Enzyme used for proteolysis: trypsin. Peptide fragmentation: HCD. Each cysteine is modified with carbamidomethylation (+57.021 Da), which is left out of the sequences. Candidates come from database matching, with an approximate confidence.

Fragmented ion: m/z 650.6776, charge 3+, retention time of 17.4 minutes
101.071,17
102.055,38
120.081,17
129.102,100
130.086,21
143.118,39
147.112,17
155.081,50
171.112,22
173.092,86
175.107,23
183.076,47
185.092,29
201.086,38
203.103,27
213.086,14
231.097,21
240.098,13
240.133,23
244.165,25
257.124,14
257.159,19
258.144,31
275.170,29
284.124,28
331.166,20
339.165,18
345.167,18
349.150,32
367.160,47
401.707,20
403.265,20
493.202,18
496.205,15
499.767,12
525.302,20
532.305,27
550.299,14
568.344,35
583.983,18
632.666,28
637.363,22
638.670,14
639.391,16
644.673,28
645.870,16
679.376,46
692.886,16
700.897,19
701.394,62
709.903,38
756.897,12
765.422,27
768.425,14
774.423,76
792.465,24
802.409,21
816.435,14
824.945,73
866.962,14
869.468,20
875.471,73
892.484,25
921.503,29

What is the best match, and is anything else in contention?
EATTEQQLKELFEKQK
Conf.: 0.99

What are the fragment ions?
129.102 = y1-H2O | 173.092 = a2 | 774.423 = y12²⁺ | 824.945 = y13²⁺ | 875.471 = y14²⁺ | 701.394 = y11-NH3²⁺ | 183.076 = b2-H2O | 679.376 = y5 | 102.055 = a1 | 709.903 = y11²⁺ | 201.086 = b2 | 258.144 = y2-NH3 | 275.170 = y2 | 185.092 = int TT-H2O | 921.503 = y7 | 284.124 = b3-H2O | 644.673 = parent-H2O³⁺ | 765.422 = y12-H2O²⁺ | 532.305 = y4 | 203.103 = int TT | 792.465 = y6 | 175.107 = int TT-CO | 637.363 = y10-NH3²⁺ | 130.086 = y1-NH3 | 231.097 = int TE | 403.265 = y3 | 525.302 = y8²⁺ | 700.897 = y11-H2O²⁺ | 257.159 = y2-H2O | 583.983 = y14³⁺ | 101.071 = imm(Q) | 120.081 = imm(F) | 147.112 = y1 | 645.870 = y10²⁺ | 550.299 = y13³⁺ | 257.124 = int QQ | 866.962 = y14-NH3²⁺ | 213.086 = int TE-H2O | 816.435 = y13-NH3²⁺